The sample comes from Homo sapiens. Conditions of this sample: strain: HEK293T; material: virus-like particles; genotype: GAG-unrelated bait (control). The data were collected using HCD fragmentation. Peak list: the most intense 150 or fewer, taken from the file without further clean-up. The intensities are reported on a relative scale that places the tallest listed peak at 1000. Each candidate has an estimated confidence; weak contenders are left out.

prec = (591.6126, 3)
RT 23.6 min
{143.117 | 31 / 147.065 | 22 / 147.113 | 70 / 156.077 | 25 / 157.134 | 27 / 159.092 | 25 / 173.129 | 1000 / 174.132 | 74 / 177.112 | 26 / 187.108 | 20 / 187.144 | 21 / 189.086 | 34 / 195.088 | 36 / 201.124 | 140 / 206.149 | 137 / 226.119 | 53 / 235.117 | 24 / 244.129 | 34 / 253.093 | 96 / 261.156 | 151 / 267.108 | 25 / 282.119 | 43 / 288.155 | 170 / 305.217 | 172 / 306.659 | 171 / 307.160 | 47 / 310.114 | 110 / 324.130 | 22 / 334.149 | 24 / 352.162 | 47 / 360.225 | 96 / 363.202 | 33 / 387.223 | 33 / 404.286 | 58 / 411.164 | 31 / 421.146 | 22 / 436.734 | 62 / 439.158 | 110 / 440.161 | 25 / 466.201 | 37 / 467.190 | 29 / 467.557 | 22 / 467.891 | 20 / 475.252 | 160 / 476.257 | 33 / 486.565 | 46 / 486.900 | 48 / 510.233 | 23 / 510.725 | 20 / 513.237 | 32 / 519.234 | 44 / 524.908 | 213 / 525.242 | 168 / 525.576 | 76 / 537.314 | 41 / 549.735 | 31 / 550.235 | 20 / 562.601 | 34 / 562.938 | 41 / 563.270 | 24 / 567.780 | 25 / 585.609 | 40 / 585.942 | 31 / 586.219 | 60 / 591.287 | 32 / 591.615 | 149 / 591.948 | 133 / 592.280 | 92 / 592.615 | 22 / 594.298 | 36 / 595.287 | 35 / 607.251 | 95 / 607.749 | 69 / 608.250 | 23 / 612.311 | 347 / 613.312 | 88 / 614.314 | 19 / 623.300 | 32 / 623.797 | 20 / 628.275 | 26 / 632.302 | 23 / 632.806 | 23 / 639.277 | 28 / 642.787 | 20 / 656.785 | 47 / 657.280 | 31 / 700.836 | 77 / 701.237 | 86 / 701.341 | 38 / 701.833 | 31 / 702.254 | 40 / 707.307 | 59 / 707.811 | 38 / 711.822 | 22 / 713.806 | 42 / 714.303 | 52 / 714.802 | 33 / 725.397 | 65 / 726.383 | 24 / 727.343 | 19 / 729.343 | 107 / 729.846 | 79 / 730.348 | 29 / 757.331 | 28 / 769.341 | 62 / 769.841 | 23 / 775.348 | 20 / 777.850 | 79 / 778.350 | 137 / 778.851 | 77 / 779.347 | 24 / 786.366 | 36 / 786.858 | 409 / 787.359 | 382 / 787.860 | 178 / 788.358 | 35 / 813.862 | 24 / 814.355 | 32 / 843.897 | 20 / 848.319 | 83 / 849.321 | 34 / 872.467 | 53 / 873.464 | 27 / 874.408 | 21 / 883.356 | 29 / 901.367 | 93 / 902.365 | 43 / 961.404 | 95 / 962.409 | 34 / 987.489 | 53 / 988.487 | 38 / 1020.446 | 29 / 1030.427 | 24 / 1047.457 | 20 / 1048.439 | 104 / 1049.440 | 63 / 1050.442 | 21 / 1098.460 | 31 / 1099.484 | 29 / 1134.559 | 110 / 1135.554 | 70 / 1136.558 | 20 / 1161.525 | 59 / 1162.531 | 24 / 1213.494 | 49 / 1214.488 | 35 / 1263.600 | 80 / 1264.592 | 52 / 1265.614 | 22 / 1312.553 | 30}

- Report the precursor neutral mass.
  The m/z less the proton mass (1.00728), all multiplied by 3, is 1771.816 Da.

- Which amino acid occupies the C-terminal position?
  K, lysine.

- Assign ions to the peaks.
  147.113 [y1]; 261.156 [y2]; 360.225 [y3]; 475.252 [y4]; 612.311 [y5]; 306.659 [y5^2]; 725.397 [y6]; 363.202 [y6^2]; 872.467 [y7]; 436.734 [y7^2]; 987.489 [y8]; 1134.559 [y9]; 567.780 [y9^2]; 1263.600 [y10]; 632.302 [y10^2]; 700.836 [y11^2]; 729.343 [y12^2]; 486.565 [y12^3]; 786.858 [y13^2]; 524.908 [y13^3]; 562.601 [y14^3]; 201.124 [b2]; 510.233 [b5]; 639.277 [b6]; 901.367 [b8]; 1048.439 [b9]; 1161.525 [b10]; 707.307 [b12^2]; 813.862 [b14^2]; 244.129 [y2-17]; 594.298 [y5-18]; 595.287 [y5-17]; 623.300 [y10-18^2]; 777.850 [y13-18^2]; 778.350 [y13-17^2]; 883.356 [b8-18]; 1030.427 [b9-18]; 173.129 [a2]; 288.155 [a3]; 1020.446 [a9]; 585.609 [precursor-18^3]; 591.615 [precursor^3]; 195.088 [int(GH)]; 253.093 [int(HD)]; 267.108 [int(HE)]; 310.114 [int(N[Deamidated]GH)]; 324.130 [int(GHE)]; 352.162 [int(HDV)]; 439.158 [int(N[Deamidated]GHE)]; 466.201 [int(HDVN)]; 174.132 [a2 iso1]; 307.160 [y5^2 iso1]; 440.161 [int(N[Deamidated]GHE) iso1]; 476.257 [y4 iso1]; 486.900 [y12^3 iso1]; 525.242 [y13^3 iso1]; 525.576 [y13^3 iso2]; 562.938 [y14^3 iso1]; 563.270 [y14^3 iso2]; 585.942 [precursor-18^3 iso1]; 591.948 [precursor^3 iso1]; 592.280 [precursor^3 iso2]; 592.615 [precursor^3 iso3]; 613.312 [y5 iso1]; 614.314 [y5 iso2]; 623.797 [y10-18^2 iso1]; 632.806 [y10^2 iso1]; 701.341 [y11^2 iso1]; 707.811 [b12^2 iso1]; 729.846 [y12^2 iso1]; 730.348 [y12^2 iso2]; 778.851 [y13-17^2 iso1]; 779.347 [y13-17^2 iso2]; 787.359 [y13^2 iso1]; 787.860 [y13^2 iso2]; 788.358 [y13^2 iso3]; 873.464 [y7 iso1]; 902.365 [b8 iso1]; 988.487 [y8 iso1]; 1049.440 [b9 iso1]; 1050.442 [b9 iso2]; 1135.554 [y9 iso1]; 1136.558 [y9 iso2]; 1162.531 [b10 iso1]

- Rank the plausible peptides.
  SLN[Deamidated]GHEFDFIHDVNK
Certainty: near certain